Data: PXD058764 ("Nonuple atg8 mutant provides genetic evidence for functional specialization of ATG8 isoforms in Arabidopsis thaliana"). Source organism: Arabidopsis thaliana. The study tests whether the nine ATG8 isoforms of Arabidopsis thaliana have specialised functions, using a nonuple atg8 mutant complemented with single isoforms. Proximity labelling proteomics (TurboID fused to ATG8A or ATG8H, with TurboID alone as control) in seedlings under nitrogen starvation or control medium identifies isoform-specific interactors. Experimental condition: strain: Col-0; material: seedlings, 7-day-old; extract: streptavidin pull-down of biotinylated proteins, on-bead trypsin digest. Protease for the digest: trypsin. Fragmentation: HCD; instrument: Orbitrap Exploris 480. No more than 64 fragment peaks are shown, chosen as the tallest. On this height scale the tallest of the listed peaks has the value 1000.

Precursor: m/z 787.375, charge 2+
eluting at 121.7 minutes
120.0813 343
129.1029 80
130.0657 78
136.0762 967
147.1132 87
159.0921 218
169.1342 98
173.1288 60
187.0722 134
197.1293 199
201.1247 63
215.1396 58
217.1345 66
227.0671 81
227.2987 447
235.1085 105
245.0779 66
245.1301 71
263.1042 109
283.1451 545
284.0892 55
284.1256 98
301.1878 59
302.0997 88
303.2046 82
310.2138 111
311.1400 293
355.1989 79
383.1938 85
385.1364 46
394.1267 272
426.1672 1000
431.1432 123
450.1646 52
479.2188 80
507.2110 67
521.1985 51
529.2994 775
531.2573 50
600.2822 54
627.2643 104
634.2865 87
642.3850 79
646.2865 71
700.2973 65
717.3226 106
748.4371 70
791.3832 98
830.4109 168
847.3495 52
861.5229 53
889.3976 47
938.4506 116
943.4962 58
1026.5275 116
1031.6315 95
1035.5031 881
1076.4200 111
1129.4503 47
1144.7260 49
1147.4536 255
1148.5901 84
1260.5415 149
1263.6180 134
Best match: YFDLPFC[Methylthio]IPEGVK (confident, 99%)
Modifications: methylthio (MMTS) blocking on C7
Formula: C75H108N14O19S2
Calculated monoisotopic mass: 1572.7357 Da
Cleavages seen: 9 of 12
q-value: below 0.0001
Measured neutral mass: 1572.735 Da
Order not shown by the fragments: Y1-F2, P9-E10, G11-V12
Fragment assignments: 120.0813 -> immonium F | 129.1029 -> y1-H2O | 136.0762 -> immonium Y | 147.1132 -> y1 | 187.0722 -> internal-EG | 217.1345 -> internal-PF-CO | 235.1085 -> internal-FD-CO | 245.1301 -> internal-PF | 263.1042 -> internal-FD | 283.1451 -> a2 | 284.1256 -> internal-PEG | 303.2046 -> y3 | 311.1400 -> b2 | 383.1938 -> internal-PEGV | 394.1267 -> internal-PFC[Methylthio] | 426.1672 -> b3 | 507.2110 -> internal-LPFC[Methylthio] | 529.2994 -> y5 | 642.3850 -> y6 | 791.3832 -> y7 | 938.4506 -> y8 | 1035.5031 -> y9 | 1148.5901 -> y10 | 1263.6180 -> y11